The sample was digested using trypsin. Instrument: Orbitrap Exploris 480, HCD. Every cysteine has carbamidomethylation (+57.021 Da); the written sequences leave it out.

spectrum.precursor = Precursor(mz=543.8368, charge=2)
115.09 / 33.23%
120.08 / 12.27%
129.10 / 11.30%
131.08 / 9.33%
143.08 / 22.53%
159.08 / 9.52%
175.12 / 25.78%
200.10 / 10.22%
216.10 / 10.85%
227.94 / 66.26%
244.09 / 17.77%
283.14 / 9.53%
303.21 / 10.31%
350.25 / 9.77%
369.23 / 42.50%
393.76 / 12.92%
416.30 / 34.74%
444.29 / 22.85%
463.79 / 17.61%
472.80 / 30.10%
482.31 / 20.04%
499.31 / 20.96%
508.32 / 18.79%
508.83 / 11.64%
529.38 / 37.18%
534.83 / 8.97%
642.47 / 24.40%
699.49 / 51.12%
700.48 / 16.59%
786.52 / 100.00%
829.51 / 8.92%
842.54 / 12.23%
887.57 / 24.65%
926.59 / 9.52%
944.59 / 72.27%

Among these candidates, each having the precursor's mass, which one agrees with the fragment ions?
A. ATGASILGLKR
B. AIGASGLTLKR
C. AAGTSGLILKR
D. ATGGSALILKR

It's C: AAGTSGLILKR.

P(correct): 99%
What each peak is: 175.12 [y1], 303.21 [y2], 416.30 [y3], 529.38 [y4], 642.47 [y5], 699.49 [y6], 350.25 [y6²⁺], 786.52 [y7], 393.76 [y7²⁺], 887.57 [y8], 444.29 [y8²⁺], 944.59 [y9], 472.80 [y9²⁺], 508.32 [y10²⁺], 143.08 [b2], 200.10 [b3], 926.59 [y9-H2O], 463.79 [y9-H2O²⁺], 499.31 [y10-H2O²⁺], 283.14 [b4-H2O], 115.09 [a2], 534.83 [precursor-H2O²⁺], 131.08 [int GT-CO], 159.08 [int GT]